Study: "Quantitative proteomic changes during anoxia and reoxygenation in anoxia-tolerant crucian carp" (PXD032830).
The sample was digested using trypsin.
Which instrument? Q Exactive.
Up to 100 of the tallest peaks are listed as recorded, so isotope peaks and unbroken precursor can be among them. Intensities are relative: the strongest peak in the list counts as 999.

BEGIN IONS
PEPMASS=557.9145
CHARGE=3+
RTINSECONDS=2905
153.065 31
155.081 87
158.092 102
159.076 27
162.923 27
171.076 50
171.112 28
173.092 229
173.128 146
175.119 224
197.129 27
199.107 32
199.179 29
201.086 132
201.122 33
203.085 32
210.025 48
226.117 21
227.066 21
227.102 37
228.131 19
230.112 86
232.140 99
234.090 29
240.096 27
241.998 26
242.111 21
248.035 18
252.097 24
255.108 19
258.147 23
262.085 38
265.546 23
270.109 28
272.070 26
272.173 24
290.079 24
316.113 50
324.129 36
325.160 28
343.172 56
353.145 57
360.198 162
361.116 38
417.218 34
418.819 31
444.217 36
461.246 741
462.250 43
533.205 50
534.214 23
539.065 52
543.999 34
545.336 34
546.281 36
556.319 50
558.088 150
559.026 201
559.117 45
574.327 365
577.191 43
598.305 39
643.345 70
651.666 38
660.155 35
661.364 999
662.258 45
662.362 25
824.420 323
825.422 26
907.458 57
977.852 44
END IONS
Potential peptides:
1. AEC(+57.02)TAEDAYSLTQGR, high, 99%
Modifications: carbamidomethylation on C3
Chemical formula: C67H106N20O28S
Calculated mass: 1670.7206 Da
Mass error: +0.6 ppm
Matched intensity: 70%
Bond coverage: 11 of 14
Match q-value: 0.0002
Order not shown by the fragments: A1-E2, T4-A5, D7-A8
Fragment assignments: y1-NH3+ 158.092, a2+ 173.092, SL-CO internal 173.128, y1+ 175.119, b2+ 201.086, SL internal 201.122, TQ internal 230.112, y2+ 232.140, C(+57.02)T-CO internal 234.090, C(+57.02)T internal 262.085, EC(+57.02)-H2O internal 272.070, EC(+57.02) internal 290.079, AED internal 316.113, y3-NH3+ 343.172, y3+ 360.198, b3+ 361.116, y4-NH3+ 444.217, y4+ 461.246, y4+ isotope 462.250, b5+ 533.205, y5+ 574.327, y6-H2O+ 643.345, y6+ 661.364, b6+ 662.258, y6+ isotope 662.362, y7+ 824.420, y7+ isotope 825.422